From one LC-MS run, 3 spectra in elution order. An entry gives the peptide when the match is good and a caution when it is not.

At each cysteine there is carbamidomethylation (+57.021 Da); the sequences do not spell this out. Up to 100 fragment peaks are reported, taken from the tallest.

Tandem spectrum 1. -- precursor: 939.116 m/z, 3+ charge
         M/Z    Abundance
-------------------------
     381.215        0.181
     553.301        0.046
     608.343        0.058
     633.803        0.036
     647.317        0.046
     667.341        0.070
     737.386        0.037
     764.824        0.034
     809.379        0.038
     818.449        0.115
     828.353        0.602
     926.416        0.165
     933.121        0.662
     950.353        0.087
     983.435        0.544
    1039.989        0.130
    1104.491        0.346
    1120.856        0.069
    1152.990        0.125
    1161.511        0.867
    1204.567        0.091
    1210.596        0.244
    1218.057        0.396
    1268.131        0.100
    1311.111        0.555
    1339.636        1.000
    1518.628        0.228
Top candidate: HGSDSSTYDTEGRYVPVNLENIFSK, probability 90%
Protein: Probable peroxygenase 3 (PXG3, O22788); Order taken from the database: G2-D9, T10-E11, G12-V15, P16-V17, F23-K25
Fragment matches: y24²⁺ = 1339.636, b21²⁺ = 1161.511, b15²⁺ = 828.353, b18²⁺ = 983.435, b22²⁺ = 1218.057, b20²⁺ = 1104.491, y3 = 381.215, b17²⁺ = 926.416, y14²⁺ = 818.449, b9 = 950.353, internal-PVNLEN = 667.341, y5 = 608.343, internal-PVNLE = 553.301, y6 = 737.386

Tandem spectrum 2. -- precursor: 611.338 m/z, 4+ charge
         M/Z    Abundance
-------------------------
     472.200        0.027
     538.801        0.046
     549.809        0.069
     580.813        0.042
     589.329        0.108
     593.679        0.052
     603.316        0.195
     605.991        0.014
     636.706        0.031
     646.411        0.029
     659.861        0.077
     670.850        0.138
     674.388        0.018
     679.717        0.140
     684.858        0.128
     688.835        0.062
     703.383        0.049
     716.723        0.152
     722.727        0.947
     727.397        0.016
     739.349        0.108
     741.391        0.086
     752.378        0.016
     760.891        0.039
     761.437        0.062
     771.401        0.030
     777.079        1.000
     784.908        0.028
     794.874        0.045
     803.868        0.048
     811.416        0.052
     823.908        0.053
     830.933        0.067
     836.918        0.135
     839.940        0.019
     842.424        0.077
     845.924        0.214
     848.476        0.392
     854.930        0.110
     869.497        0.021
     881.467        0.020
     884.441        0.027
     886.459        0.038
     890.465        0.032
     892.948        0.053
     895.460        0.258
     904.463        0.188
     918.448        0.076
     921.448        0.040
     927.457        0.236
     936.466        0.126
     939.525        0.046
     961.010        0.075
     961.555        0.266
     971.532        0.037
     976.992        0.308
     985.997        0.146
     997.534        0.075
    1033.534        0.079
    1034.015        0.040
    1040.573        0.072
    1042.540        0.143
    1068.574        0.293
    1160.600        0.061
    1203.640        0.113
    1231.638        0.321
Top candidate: LYEEEIRVLQAHISDTSVIVK, probability 95%
Order taken from the database: I6-A11, T16-V18, I19-K21
Fragment matches: y20³⁺ = 777.079, y19³⁺ = 722.727, y8 = 848.476, y9 = 961.555, b18²⁺ = 1042.540, y18³⁺ = 679.717, b12²⁺ = 741.391, b18-H2O²⁺ = 1033.534, y10²⁺ = 549.809, y7 = 761.437, y16³⁺ = 593.679, b18-NH3²⁺ = 1034.015, b15-NH3²⁺ = 890.465, y17³⁺ = 636.706, y6 = 646.411

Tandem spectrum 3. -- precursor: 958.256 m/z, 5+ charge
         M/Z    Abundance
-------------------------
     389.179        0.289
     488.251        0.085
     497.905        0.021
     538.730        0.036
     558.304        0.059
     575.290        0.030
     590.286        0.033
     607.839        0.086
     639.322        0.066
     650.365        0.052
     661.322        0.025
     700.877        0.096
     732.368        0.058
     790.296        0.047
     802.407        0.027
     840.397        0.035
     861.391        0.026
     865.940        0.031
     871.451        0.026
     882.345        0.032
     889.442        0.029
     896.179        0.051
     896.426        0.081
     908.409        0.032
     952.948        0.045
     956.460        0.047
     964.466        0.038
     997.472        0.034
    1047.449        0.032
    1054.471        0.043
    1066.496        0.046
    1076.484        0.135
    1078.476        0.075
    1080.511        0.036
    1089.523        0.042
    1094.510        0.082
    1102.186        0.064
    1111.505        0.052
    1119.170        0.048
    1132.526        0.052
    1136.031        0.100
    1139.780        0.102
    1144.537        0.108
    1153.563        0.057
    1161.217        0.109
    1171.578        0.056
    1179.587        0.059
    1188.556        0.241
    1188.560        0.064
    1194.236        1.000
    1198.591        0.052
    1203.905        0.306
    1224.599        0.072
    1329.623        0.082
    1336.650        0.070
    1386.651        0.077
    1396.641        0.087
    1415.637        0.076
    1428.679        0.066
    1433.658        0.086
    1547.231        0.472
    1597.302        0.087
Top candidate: no reliable match

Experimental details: Sample source (organism): Arabidopsis thaliana. Sample conditions: strain: Col-0; time: 2.5 weeks growth; medium: soil, 16 hour photoperiod. Proteolysis: trypsin. MS instrument: Q Exactive.